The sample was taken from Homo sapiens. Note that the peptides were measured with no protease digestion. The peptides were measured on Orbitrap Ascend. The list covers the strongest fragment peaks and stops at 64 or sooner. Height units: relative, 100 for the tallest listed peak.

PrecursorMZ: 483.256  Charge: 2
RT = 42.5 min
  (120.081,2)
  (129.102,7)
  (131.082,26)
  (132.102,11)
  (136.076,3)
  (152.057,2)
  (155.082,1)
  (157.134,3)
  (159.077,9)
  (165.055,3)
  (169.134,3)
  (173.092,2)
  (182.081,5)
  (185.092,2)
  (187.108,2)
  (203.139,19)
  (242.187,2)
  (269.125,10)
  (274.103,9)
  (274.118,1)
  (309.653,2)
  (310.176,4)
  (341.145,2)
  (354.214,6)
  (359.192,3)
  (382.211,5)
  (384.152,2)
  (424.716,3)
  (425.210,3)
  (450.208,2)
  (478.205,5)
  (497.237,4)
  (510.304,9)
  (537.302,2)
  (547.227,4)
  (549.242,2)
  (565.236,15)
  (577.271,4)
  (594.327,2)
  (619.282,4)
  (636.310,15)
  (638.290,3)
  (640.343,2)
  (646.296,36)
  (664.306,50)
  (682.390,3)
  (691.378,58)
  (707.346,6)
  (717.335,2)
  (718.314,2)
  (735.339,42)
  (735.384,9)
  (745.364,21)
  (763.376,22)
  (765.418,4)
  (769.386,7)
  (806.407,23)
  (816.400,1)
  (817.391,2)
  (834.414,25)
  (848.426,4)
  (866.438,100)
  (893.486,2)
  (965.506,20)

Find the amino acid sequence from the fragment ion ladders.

The precursor, m/z 483.256 with charge state 2+, has neutral mass 964.497 Da.

Stepping through the y ions from the C-terminus, beginning from water plus a proton (19.018):
y1 132.102: +113.084 = L/I
y2 203.139: +71.037 = A
y? 640.343: +437.204 = a gap of unknown composition
y? 769.386: +129.043 = E
y? 866.438: +97.052 = P
Delta mass, final y ion to intact peptide (MH+): 99.07 = V

Stepping through the b ions from the N-terminus, beginning from a proton (1.007):
b? 577.271: +576.264 = a gap of unknown composition
b? 664.306: +87.035 = S
b? 763.376: +99.070 = V
b? 834.414: +71.038 = A
From: last b ion; to: whole peptide (MH+ - H2O); difference: 113.08 = L/I

Given the precursor mass, the b ion at 577.271 and the y ion at 640.343 break bonds that are 251.10 apart: a gap that may be H + N (this step gives no order)

Putting the steps together: VPE[251.10]SVAL. This is not a full sequence. Each L may be isoleucine.

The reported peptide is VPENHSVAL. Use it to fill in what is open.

- NH: calculated 251.102, observed 251.10
The whole peptide comes to 964.498 Da, against 964.497 measured.

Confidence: almost certain
Peak identities: y1 +L 132.10 | y2 +A 203.14 | y6 640.34 | y7 +E 769.39 | y8 +P 866.44 | b5 577.27 | b6 +S 664.31 | b7 +V 763.38 | b8 +A 834.41 | y8-H2O 848.43 | y8-H2O++ 424.72 | y8-NH3++ 425.21 | b6-H2O 646.30 | b7-H2O 745.36 | b8-H2O 816.40 | b8-NH3 817.39 | a2 169.13 | a6 636.31 | a7 735.38 | precursor 965.51 | internal-SV 187.11 | internal-PEN 341.15 | internal-PENH 478.21 | internal-PENHS 565.24
Probable second peptide in the scan: SADPGNLKY [z=2] - b2 159.08 | y1 182.08 | b3 274.10 | y2 310.18 | y4 537.30 | y5 594.33 | y6 691.38 | y7 806.41